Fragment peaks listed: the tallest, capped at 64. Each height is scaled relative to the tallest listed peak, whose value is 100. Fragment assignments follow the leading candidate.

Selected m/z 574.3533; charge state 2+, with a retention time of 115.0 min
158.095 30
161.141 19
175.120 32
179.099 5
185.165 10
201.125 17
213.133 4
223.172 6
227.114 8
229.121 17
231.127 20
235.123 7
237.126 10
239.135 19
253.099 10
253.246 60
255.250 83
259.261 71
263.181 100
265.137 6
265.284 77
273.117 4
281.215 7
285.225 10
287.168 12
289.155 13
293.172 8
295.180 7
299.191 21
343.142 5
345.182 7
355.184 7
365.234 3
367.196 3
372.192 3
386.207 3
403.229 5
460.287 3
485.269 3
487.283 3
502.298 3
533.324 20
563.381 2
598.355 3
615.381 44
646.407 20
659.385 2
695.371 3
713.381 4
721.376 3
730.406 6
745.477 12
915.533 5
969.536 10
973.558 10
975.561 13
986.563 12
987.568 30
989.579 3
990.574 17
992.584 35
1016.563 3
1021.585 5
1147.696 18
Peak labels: {"y1": 175.120, "y3": 403.229, "y4": 502.298, "y5": 615.381, "y6": 730.406, "b2": 533.324, "b3": 646.407, "b4": 745.477, "y2-NH3": 273.117, "y3-NH3": 386.207, "y4-NH3": 485.269, "y5-NH3": 598.355, "y5-H2O^2+": 299.191, "y6-NH3": 713.381, "prec": 1147.696}
Peptide candidates:
1) [TMTpro]-IDLVLDR, probability 98%
Calculated mass: 1146.6933 Da
Precursor mass error: -1.1 ppm
Matched intensity: 19%
Bond coverage: 5 of 6
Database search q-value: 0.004
Observed mass: 1146.692 Da

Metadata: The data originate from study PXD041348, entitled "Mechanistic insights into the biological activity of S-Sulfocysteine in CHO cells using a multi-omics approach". The sample was taken from Cricetulus griseus. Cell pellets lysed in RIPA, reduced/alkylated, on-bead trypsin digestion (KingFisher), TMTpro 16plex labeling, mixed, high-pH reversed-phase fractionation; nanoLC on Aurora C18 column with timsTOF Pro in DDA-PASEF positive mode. The sample: run type: fraction series; strain: CHO-K1 GS; material: cells; extract: tryptic peptides, high pH reversed-phase fraction; fraction: fraction 2. Peptides were produced with trypsin as the protease. Instrument: timsTOF Pro.